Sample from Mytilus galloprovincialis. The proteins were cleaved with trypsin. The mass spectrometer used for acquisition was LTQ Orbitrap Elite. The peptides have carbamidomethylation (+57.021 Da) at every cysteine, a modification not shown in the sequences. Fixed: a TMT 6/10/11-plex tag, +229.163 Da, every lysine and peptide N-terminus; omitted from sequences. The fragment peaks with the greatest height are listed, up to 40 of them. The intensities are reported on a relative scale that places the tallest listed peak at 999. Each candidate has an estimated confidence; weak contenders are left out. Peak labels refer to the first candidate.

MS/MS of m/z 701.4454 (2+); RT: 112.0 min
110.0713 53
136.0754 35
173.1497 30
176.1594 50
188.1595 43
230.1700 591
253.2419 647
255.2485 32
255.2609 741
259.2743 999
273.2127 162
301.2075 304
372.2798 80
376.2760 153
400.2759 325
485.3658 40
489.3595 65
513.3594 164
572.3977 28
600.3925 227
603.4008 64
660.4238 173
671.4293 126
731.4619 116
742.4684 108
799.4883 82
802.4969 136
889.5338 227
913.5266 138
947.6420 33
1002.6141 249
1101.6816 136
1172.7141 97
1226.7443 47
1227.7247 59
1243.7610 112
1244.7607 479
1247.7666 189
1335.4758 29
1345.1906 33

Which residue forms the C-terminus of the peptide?
The residue is lysine (K).

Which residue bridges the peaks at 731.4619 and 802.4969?
Measured gap 71.0350 versus residue mass 71.0371: a match to alanine (A).

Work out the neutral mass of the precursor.
By the relation M = (m/z − 1.00728) × 2, M is 1400.876 Da.

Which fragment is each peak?
376.2760: y1 | 489.3595: y2 | 603.4008: y3 | 660.4238: y4 | 731.4619: y5 | 802.4969: y6 | 889.5338: y7 | 1002.6141: y8 | 1101.6816: y9 | 301.2075: b1 | 400.2759: b2 | 513.3594: b3 | 600.3925: b4 | 671.4293: b5 | 742.4684: b6 | 799.4883: b7 | 913.5266: b8 | 273.2127: a1 | 372.2798: a2 | 485.3658: a3 | 572.3977: a4 | 230.1700: cleaved tag

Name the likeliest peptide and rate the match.
1. AVLSAAGNLK, probability 99%